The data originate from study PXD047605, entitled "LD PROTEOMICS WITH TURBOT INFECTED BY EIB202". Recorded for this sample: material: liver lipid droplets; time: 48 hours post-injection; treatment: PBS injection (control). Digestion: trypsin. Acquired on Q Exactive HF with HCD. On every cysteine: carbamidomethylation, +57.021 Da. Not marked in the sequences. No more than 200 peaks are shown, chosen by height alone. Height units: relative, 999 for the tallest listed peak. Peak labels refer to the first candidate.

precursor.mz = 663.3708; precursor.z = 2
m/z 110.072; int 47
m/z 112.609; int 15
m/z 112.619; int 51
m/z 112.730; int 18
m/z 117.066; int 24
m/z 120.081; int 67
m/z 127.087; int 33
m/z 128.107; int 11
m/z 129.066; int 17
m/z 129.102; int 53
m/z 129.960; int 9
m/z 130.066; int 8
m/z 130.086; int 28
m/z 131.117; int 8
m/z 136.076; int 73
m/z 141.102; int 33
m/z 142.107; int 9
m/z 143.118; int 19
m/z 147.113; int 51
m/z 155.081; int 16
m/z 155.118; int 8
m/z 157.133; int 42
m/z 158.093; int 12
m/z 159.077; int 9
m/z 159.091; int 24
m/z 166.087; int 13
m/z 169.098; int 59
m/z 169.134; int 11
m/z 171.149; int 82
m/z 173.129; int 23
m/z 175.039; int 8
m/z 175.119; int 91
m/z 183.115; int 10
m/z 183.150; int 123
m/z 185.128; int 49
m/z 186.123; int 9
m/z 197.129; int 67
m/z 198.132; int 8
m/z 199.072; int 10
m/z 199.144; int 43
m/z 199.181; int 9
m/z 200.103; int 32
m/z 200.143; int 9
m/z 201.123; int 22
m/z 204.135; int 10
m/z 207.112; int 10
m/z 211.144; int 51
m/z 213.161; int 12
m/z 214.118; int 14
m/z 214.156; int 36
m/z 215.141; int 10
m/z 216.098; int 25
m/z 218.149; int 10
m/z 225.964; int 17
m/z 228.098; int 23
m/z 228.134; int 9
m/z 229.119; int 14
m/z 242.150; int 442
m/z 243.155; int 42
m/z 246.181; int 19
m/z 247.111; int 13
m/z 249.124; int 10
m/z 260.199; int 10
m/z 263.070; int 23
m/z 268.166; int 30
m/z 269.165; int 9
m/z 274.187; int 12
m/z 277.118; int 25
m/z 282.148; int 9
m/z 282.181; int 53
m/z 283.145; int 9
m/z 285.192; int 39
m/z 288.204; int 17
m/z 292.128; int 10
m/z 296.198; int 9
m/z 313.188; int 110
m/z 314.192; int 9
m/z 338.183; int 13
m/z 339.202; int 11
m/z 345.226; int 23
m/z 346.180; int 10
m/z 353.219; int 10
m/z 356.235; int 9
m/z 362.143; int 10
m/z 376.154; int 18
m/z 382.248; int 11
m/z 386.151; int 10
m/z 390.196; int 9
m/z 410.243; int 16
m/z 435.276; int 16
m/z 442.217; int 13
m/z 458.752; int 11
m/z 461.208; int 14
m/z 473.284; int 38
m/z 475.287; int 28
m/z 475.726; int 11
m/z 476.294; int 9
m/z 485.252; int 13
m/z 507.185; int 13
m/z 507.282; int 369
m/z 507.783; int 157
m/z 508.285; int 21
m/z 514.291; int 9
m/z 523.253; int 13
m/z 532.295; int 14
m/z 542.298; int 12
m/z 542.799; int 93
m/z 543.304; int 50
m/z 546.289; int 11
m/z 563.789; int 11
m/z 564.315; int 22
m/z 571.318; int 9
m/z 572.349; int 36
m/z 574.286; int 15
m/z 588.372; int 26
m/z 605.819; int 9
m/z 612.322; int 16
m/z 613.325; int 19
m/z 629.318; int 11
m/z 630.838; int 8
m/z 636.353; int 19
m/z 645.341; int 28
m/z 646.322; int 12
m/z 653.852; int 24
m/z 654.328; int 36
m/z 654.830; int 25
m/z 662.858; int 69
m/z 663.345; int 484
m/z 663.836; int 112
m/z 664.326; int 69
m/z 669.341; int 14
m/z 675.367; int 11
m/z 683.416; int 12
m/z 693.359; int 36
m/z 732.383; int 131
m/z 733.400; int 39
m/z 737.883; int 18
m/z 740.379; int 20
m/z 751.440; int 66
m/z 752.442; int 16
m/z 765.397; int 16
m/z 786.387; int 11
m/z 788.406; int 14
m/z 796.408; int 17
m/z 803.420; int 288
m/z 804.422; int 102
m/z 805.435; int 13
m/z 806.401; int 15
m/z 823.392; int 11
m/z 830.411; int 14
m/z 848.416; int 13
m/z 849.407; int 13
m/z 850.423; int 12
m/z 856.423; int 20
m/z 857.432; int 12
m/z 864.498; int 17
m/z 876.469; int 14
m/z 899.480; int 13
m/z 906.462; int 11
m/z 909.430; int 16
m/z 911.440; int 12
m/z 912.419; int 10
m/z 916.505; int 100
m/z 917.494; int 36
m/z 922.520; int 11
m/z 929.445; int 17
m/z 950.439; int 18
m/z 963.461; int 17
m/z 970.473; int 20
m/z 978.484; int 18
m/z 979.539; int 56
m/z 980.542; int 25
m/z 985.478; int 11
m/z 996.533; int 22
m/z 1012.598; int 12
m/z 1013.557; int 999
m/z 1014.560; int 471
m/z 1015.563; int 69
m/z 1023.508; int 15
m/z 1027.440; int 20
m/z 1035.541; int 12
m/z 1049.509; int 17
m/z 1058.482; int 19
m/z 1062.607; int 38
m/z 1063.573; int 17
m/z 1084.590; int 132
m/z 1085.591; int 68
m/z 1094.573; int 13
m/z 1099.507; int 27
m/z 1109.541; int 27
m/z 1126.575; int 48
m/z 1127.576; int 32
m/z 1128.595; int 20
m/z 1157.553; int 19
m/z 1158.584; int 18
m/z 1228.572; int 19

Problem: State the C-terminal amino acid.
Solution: It is arginine (R).

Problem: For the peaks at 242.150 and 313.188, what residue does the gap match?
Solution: The interval measures 71.038 and matches alanine (A), residue mass 71.037.

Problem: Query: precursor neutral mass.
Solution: Using (m/z − 1.00728) × 2, the mass is 1324.727 Da.

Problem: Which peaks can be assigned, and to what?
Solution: [(175.119, "y1+"), (274.187, "y2+"), (345.226, "y3+"), (473.284, "y4+"), (572.349, "y5+"), (732.383, "y6+"), (803.420, "y7+"), (916.505, "y8+"), (458.752, "y8++"), (1013.557, "y9+"), (507.282, "y9++"), (1084.590, "y10+"), (542.799, "y10++"), (129.066, "b2+"), (242.150, "b3+"), (313.188, "b4+"), (410.243, "b5+"), (158.093, "y1-NH3+"), (786.387, "y7-NH3+"), (899.480, "y8-NH3+"), (996.533, "y9-NH3+"), (214.156, "a3+"), (285.192, "a4+"), (382.248, "a5+"), (141.102, "internal-AP-CO"), (157.133, "internal-AI-CO"), (169.098, "internal-AP"), (183.150, "internal-PI-CO"), (185.128, "internal-AI"), (200.103, "internal-QA"), (211.144, "internal-PI"), (228.134, "internal-VQ"), (282.181, "internal-IAP"), (353.219, "internal-AIAP"), (669.341, "internal-PIACVQ"), (142.107, "internal-AP-CO M+1"), (243.155, "b3+ M+1"), (314.192, "b4+ M+1"), (507.783, "y9++ M+1"), (508.285, "y9++ M+2"), (543.304, "y10++ M+1"), (804.422, "y7+ M+1"), (1014.560, "y9+ M+1"), (1015.563, "y9+ M+2"), (1085.591, "y10+ M+1")]

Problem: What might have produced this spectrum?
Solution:
1. GAIAPIACVQAVR (prob. 0.99)

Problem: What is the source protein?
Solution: Peroxisomal bifunctional enzyme (SMAX5B_018545, A0A2U9C8T0), residues 225 to 237 (shared; other genes: 2).

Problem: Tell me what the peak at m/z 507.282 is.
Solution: The peak at m/z 507.282 comes from y9++, that is, the last 9 residues (PIACVQAVR), charge 2+.

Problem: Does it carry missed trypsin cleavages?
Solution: The peptide contains none.